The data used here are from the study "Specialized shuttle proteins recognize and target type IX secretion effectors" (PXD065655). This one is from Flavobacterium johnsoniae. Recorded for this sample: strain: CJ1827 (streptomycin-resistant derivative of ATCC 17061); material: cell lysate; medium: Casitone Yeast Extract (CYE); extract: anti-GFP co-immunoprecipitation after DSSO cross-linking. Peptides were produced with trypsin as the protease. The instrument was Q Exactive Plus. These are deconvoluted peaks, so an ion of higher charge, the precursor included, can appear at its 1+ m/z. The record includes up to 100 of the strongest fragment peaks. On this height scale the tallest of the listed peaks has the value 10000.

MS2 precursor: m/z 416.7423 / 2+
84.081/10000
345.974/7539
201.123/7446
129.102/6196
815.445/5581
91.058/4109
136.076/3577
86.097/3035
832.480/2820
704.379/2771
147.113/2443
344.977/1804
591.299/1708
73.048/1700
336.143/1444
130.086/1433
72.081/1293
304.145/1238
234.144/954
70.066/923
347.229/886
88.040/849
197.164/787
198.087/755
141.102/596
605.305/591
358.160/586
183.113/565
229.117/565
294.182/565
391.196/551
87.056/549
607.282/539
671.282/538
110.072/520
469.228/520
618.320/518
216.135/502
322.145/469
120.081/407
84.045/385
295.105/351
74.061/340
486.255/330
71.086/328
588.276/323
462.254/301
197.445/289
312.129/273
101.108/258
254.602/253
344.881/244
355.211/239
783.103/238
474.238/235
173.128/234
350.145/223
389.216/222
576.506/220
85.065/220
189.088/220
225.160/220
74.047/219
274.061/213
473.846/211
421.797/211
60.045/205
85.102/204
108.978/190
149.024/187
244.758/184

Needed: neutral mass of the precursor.
Mass (neutral) 831.470 Da, computed as (m/z − 1.00728) × 2.

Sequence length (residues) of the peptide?
7 residues long.

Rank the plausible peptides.
1) KLEDLSK (0.95)

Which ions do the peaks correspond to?
60.045: immonium S
84.045: immonium E-H2O
84.081: immonium K-NH3
86.097: immonium L/I
88.040: immonium D
101.108: a1
129.102: y1-H2O
130.086: y1-NH3
147.113: y1
216.135: y2-H2O
225.160: b2-NH3
234.144: y2
347.229: y3
462.254: y4
469.228: b4-NH3
486.255: b4
591.299: y5
704.379: y6
832.480: parent

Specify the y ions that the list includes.
y1, y2, y3, y4, y5 and y6.

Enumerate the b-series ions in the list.
b4.

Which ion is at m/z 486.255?
m/z 486.255 is due to b4, that is, the first 4 residues (KLED), charge 1+.

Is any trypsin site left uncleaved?
1 altogether: after K1.